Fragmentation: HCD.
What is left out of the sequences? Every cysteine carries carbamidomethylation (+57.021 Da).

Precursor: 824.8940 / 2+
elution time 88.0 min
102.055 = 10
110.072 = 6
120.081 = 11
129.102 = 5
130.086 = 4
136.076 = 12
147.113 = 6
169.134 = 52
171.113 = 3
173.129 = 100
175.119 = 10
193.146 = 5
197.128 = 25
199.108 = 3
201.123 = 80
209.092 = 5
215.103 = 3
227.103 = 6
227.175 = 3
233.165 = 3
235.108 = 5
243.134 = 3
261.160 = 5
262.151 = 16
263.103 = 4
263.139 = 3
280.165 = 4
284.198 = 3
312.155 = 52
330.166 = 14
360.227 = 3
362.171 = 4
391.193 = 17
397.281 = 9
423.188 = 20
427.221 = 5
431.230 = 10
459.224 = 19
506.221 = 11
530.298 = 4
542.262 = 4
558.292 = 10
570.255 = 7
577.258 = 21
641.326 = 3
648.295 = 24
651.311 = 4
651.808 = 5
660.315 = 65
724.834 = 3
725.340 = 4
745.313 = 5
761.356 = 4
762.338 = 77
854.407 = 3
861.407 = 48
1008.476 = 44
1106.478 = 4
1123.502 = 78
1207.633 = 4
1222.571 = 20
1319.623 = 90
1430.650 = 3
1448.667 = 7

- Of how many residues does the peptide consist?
  A total of 15 residues.

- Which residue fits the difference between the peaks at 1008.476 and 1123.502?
  Spacing 115.026 -> aspartate (D), residue mass 115.027.

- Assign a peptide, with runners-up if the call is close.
  SLEPVDFVNAADESR (confidence 99%)

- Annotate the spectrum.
  102.06 = imm. E, 120.08 = imm. F, 169.13 = internal PV-CO, 173.13 = a2+, 175.12 = y1+, 197.13 = internal PV, 199.11 = internal EP-CO, 201.12 = b2+, 209.09 = internal EP-H2O, 215.10 = internal VD, 227.10 = internal EP, 235.11 = internal DF-CO, 243.13 = internal LE, 262.15 = y2+, 263.10 = internal DF, 312.16 = b3-H2O+, 330.17 = b3+, 362.17 = internal VDF, 391.19 = y3+, 427.22 = b4+, 459.22 = internal PVDF, 506.22 = y4+, 558.29 = internal PVDFV, 577.26 = y5+, 648.30 = y6+, 651.31 = y12-H2O++, 651.81 = y12-NH3++, 660.32 = y12++, 724.83 = y13++, 725.34 = y13++ M+1, 745.31 = y7-NH3+, 762.34 = y7+, 861.41 = y8+, 1008.48 = y9+, 1106.48 = y10-NH3+, 1123.50 = y10+, 1222.57 = y11+, 1319.62 = y12+, 1430.65 = y13-H2O+, 1448.67 = y13+